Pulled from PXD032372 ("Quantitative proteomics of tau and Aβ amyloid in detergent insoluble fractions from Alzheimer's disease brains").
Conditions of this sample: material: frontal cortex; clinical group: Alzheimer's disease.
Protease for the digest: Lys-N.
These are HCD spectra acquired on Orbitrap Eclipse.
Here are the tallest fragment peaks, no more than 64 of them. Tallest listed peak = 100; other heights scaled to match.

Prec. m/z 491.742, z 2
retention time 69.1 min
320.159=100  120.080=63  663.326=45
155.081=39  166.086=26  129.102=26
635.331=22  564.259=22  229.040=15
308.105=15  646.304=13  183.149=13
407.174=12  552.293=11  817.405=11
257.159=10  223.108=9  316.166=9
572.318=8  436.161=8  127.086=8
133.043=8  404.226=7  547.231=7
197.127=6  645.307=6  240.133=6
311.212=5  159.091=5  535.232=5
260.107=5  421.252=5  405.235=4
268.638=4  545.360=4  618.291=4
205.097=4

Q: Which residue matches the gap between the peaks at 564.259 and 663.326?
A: Here the gap is 99.067, a match for valine (V) with its residue mass of 99.068.

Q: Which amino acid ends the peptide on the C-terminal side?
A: F, phenylalanine.

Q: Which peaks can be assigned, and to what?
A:
| m/z | ion |
|---|---|
| 320.159 | y3 |
| 120.080 | imm(F) |
| 663.326 | b5 |
| 155.081 | PG internal |
| 166.086 | y1 |
| 635.331 | a5 |
| 564.259 | b4 |
| 308.105 | FC(+57.02) internal |
| 646.304 | b5-17 |
| 407.174 | FC(+57.02)V internal |
| 817.405 | b7 |
| 257.159 | b2 |
| 223.108 | y2 |
| 436.161 | QFC(+57.02) internal |
| 127.086 | PG-28 internal |
| 133.043 | imm(C(cam)) |
| 404.226 | b3 |
| 547.231 | b4-17 |
| 197.127 | VP internal |
| 645.307 | b5-18 |
| 240.133 | b2-17 |
| 535.232 | QFC(+57.02)V internal |
| 260.107 | C(+57.02)V internal |
| 205.097 | y2-18 |

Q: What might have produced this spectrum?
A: KQFC(+57.02)VPGF (near certain)